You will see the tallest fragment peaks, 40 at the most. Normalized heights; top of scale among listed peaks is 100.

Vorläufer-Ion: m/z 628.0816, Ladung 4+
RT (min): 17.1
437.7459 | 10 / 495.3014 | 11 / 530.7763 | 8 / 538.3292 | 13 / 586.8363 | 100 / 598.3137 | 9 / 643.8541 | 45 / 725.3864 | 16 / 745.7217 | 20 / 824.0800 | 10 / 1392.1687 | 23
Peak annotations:
y(10)(2+) 586.8363
y(11)(2+) 643.8541
y(12)(2+) 725.3864
b(7)(2+) 437.7459
b(9)(2+) 530.7763
First choice: FKERVVDEGYNPSYGARPLRR
Match confidence: tentative

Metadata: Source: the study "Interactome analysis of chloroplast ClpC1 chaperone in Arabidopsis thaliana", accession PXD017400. The sample was prepared from Arabidopsis thaliana. Sample conditions: material: rosette leaf, StrepTactin affinity eluate. For digestion, trypsin was used. Analysis was carried out on Q Exactive.